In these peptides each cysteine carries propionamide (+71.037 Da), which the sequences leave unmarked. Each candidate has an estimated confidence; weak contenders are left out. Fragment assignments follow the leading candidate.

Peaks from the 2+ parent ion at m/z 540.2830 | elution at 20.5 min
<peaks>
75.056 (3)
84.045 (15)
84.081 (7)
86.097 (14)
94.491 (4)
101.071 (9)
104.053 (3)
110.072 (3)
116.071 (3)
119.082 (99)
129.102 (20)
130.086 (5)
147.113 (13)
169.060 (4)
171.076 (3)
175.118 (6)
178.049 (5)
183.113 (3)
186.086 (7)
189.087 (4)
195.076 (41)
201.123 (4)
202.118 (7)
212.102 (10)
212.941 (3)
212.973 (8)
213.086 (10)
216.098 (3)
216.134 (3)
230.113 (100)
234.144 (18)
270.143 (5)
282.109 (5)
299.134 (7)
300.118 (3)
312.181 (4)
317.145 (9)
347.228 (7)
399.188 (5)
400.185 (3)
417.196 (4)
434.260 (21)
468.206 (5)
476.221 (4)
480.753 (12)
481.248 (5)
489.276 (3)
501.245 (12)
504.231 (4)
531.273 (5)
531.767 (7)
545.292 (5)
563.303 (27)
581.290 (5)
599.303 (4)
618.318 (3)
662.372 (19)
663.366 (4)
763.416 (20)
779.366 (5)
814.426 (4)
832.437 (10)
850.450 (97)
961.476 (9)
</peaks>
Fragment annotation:
147.113 y1
234.144 y2
347.228 y3
434.260 y4
563.303 y5
662.372 y6
763.416 y7
850.450 y8
230.113 b2
317.145 b3
129.102 y1-H2O
130.086 y1-NH3
216.134 y2-H2O
545.292 y5-H2O
832.437 y8-H2O
961.476 y9-NH3
480.753 y9-H2O^2
481.248 y9-NH3^2
212.102 b2-H2O
213.086 b2-NH3
299.134 b3-H2O
300.118 b3-NH3
400.185 b4-H2O
202.118 a2
531.273 precursor-H2O^2
531.767 precursor-NH3^2
171.076 internal ST-H2O
183.113 internal TV-H2O
189.087 internal ST
201.123 internal TV
216.098 internal QS
417.196 internal STVE
84.045 imm. E-H2O
84.081 imm. K-NH3
86.097 imm. L/I
101.071 imm. Q
Possible identities:
  TQSTVESLSK	99%
Modified residues: none
Theoretical neutral mass: 1078.5506 Da
Precursor error: +0.8 ppm
Intensity explained: 66%
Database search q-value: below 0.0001
Residues the ladder does not order: T1-Q2

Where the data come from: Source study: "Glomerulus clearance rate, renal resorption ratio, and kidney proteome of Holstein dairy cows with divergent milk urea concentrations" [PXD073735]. Taxon: Bos taurus. Sample conditions: strain: German Holstein; material: kidney cortex and medulla; medium: total mixed ration, 15% crude protein. Enzyme: trypsin. Source instrument: Q Exactive HF.